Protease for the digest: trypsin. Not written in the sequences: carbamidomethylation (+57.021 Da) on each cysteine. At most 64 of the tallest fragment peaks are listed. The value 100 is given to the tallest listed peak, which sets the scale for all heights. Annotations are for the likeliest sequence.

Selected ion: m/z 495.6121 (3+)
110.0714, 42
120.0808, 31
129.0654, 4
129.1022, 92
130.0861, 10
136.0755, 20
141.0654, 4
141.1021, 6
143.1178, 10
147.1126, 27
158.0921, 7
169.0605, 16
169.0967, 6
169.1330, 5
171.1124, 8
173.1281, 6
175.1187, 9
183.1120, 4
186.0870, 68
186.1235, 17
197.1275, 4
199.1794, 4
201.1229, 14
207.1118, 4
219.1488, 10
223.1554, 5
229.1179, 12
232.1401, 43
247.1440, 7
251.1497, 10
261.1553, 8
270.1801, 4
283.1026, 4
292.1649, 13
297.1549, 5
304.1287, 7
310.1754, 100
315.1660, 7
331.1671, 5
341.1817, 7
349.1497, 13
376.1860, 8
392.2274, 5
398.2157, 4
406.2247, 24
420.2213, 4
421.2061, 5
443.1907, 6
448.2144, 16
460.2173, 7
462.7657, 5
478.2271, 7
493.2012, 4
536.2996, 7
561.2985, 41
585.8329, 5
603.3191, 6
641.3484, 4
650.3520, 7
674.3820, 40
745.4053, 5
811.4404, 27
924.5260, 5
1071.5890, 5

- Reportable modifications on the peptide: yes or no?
  No, nothing to report.

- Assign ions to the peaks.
  110.07 is H immonium; 120.08 is F immonium; 158.09 is y1-17; 169.10 is b2-17; 175.12 is y1; 186.12 is b2; 232.14 is y2; 297.15 is b3-18; 315.17 is b3; 376.19 is int. EVF; 398.22 is int. FLH; 406.22 is b7^2; 448.21 is y4; 462.77 is b8^2; 536.30 is y9^2; 561.30 is b5; 585.83 is y10^2; 641.35 is y11-18^2; 650.35 is y11^2; 674.38 is b6; 811.44 is b7; 924.53 is b8; 1071.59 is y9

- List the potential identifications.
  GKEVFLHLITDGR [0.99]

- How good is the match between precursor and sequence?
  Calculation gives m/z 495.6122, hence an error of -0.2 ppm.

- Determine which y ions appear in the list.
  y1, y2, y4, y9, y10 and y11.

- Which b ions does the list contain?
  b2, b3, b5, b6, b7 and b8.